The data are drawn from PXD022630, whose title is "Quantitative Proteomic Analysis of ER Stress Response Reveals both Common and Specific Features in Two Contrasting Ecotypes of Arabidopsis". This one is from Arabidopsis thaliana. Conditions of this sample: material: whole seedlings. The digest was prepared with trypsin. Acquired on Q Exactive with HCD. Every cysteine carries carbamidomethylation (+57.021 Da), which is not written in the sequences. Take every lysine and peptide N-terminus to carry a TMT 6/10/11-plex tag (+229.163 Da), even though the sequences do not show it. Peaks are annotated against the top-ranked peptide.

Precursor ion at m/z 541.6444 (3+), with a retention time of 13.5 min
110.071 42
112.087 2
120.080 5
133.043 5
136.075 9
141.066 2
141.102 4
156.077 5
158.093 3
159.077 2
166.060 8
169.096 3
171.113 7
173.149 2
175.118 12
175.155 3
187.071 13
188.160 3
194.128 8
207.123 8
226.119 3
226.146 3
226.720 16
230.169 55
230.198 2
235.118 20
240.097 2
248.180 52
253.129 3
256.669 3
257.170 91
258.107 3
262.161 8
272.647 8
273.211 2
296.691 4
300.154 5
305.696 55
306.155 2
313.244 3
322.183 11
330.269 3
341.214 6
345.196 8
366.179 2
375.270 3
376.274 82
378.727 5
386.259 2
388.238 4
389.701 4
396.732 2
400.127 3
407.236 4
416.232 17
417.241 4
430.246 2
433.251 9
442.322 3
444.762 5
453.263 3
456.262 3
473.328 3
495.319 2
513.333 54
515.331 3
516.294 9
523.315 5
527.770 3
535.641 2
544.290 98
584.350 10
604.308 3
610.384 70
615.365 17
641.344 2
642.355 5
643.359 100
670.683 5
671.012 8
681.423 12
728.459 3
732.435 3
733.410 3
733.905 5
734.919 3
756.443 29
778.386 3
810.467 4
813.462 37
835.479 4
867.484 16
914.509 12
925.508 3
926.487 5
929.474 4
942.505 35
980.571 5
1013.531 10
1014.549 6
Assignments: 110.071 Imm-H, 141.102 AP-CO internal, 159.077 GE-CO internal, 169.096 AP internal, 171.113 LG internal, 187.071 GE internal, 207.123 PH-CO internal, 230.169 intact tag, 235.118 PH internal, 240.097 GEA-H2O internal, 257.170 y2++, 258.107 GEA internal, 300.154 LGE internal, 305.696 y3++, 306.155 APH internal, 341.214 y4++, 345.196 b1+, 376.274 y1+, 388.238 a2+, 396.732 y5-H2O++, 416.232 b2+, 417.241 b2+ 13C, 495.319 y2-H2O+, 513.333 y2+, 516.294 a3+, 535.641 p-H2O+++, 544.290 b3+, 610.384 y3+, 615.365 a4+, 643.359 b4+, 681.423 y4+, 756.443 b5+, 810.467 y5+, 813.462 b6+, 867.484 y6+, 914.509 a7+, 942.505 b7+, 980.571 y7+
Candidates:
1. DAQVLGEAPHK: confident, 99%
Elemental formula: C66[13C]8H121N17[15N]2O21
Calculated mass: 1621.9194 Da
Precursor mass error: -4.9 ppm
Share of listed intensity explained: 74%
Cleavages seen: 10 of 10
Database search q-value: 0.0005
Precursor neutral mass: 1621.911 Da
Cleavage: one end was not made by the enzyme